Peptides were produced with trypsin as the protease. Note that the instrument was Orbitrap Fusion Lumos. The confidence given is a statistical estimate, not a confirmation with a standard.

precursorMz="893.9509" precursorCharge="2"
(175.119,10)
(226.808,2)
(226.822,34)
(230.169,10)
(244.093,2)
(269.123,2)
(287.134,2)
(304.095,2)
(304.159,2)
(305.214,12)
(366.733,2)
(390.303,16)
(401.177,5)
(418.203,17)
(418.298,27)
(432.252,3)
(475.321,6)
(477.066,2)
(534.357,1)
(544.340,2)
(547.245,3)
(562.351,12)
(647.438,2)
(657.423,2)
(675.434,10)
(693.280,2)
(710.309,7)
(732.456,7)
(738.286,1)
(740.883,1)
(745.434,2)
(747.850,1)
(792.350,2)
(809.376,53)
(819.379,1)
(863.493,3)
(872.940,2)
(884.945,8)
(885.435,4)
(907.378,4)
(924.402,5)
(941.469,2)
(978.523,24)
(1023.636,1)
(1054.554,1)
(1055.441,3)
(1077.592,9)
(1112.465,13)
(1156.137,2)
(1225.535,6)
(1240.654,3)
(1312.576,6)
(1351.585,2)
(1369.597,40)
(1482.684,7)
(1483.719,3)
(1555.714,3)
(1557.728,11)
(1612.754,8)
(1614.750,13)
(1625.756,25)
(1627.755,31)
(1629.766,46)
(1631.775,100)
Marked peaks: 175.119 y1, 244.093 int EN, 287.134 y2-NH3, 304.095 int GMD, 304.159 y2, 305.214 tag ion, 390.303 a1, 401.177 y3-NH3, 418.203 y3, 418.298 b1, 475.321 b2, 534.357 a3, 544.340 b3-H2O, 547.245 y4, 562.351 b3, 647.438 a4, 657.423 b4-H2O, 675.434 b4, 693.280 y5-NH3, 710.309 y5, 732.456 b5, 792.350 y6-NH3, 809.376 y6, 863.493 b6, 884.945 parent-H2O 2+, 885.435 parent-NH3 2+, 907.378 y7-NH3, 924.402 y7, 978.523 b7, 1055.441 y8, 1077.592 b8, 1112.465 y9, 1240.654 b9, 1312.576 y11, 1351.585 y12-H2O, 1369.597 y12
Best candidate: [+304.2071]-IGSLGMDVYENER [99%]
Modified residues: a TMTpro tag on the N-terminus | Chemical formula: C70[13C]7H124N18[15N]2O26S | Calculated monoisotopic mass: 1785.8892 Da | Error: -1.1 ppm | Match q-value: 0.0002 | Precursor neutral mass: 1785.887 Da